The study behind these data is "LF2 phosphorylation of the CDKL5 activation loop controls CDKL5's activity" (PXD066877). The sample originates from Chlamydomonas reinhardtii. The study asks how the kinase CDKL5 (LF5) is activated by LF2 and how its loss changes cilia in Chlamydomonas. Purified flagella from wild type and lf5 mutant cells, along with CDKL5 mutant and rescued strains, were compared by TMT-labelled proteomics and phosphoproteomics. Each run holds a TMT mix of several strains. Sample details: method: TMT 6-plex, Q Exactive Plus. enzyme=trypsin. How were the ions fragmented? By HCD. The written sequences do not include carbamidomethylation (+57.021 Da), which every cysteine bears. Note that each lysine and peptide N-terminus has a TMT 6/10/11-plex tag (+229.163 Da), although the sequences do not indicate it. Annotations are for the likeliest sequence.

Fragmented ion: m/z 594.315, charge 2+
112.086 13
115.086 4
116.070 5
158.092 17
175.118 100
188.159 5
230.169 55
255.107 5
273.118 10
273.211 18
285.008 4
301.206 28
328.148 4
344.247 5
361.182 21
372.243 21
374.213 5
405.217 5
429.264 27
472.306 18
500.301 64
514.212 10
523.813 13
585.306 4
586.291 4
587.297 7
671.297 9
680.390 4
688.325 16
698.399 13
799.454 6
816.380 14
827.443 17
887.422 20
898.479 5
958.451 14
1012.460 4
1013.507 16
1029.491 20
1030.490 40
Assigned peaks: 175.118 y1+; 361.182 y3+; 688.325 y6+; 816.380 y8+; 887.422 y9+; 301.206 b1+; 372.243 b2+; 429.264 b3+; 500.301 b4+; 698.399 b6+; 827.443 b7+; 898.479 b8+; 1013.507 b9+; 158.092 y1-NH3+; 273.118 y2-NH3+; 671.297 y6-NH3+; 680.390 b6-H2O+; 273.211 a1+; 344.247 a2+; 472.306 a4+; 585.306 prec-H2O++; 328.148 int. PTE; 514.212 int. PTEAD; 112.086 Imm-R-NH3; 230.169 tag ion
Peptide call: AAGAPTEADR (99%)
PTMs: only the fixed ones | Molecular formula: C46[13C]4H83N14[15N]O18 | Matched intensity: 79% | Cleavages seen: 8 of 9 | Protein: Uncharacterized protein (CHLRE_10g460100v5, A0A2K3DBU0) | Precursor neutral mass: 1186.615 Da | Order taken from the database: P5-T6